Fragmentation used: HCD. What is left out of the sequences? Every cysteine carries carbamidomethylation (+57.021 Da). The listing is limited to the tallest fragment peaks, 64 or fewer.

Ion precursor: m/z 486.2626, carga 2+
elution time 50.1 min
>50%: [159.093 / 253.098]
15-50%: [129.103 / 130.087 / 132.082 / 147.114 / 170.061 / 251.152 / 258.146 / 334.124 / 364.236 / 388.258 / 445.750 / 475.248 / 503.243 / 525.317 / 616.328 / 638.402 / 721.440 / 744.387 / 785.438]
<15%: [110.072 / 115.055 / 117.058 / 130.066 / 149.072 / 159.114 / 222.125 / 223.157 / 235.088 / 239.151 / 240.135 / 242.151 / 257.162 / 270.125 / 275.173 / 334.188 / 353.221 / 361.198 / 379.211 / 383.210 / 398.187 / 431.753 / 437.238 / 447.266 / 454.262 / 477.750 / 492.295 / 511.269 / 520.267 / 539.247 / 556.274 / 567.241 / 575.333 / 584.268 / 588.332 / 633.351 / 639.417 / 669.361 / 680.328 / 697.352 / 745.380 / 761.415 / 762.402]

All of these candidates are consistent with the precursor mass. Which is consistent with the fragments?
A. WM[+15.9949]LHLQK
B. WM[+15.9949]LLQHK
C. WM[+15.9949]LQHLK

Result: A, WM[+15.9949]LHLQK.

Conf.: secure, 99%
Labelled peaks:
  159.093 immonium W
  129.103 y1-18
  638.402 y5
  147.114 y1
  130.087 y1-17
  364.236 internal LHL
  721.440 y6-64
  388.258 y3
  258.146 y2-17
  525.317 y4
  334.124 b2
  785.438 y6
  633.351 b5-64
  110.072 immonium H
  257.162 y2-18
  270.125 b2-64
  275.173 y2
  492.295 internal LHLQ
  584.268 b4
  398.187 internal M[+15.9949]LH
  697.352 b5
  379.211 internal HLQ
  383.210 b3-64
  511.269 internal M[+15.9949]LHL
  477.750 prec-17(2+)
  761.415 b6-64
  669.361 a5
  454.262 prec-64(2+)
  520.267 b4-64
  556.274 a4